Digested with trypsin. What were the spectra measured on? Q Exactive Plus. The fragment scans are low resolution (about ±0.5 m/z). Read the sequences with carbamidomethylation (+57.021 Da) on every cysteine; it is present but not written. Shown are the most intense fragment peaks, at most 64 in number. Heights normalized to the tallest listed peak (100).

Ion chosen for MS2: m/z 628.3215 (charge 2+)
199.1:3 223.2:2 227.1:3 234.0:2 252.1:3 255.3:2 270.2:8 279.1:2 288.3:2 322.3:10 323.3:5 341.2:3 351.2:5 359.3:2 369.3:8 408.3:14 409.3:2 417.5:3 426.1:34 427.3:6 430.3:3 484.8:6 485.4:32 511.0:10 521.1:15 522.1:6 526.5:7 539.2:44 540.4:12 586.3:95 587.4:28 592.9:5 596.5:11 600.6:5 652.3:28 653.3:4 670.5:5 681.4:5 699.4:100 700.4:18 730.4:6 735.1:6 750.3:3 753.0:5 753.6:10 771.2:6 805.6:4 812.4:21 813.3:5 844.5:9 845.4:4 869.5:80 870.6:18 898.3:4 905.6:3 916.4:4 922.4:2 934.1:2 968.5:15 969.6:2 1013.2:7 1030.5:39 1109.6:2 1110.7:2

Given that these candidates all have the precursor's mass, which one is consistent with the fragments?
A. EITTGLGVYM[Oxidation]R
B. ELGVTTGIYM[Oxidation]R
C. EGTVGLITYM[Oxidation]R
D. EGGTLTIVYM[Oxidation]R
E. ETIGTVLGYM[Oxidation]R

Selected: C, EGTVGLITYM[Oxidation]R. Matching the b and y ions to the spectrum gives 5 for A, 5 for B, 12 for C, 4 for D and 4 for E.

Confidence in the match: 0.99
Annotation: 270.2 b3-H2O | 322.3 y2 | 369.3 b4-H2O | 426.1 b5-H2O or y7-H2O++ | 484.8 y8++ | 539.2 b6-H2O | 540.4 b6-H2O isotope | 586.3 y4 | 587.4 y4 isotope | 652.3 b7-H2O | 653.3 b7-H2O isotope | 670.5 b7 | 681.4 y5-H2O | 699.4 y5 | 700.4 y5 isotope | 812.4 y6 | 813.3 y6 isotope | 869.5 y7 | 870.6 y7 isotope | 916.4 b9-H2O | 968.5 y8 | 969.6 y8 isotope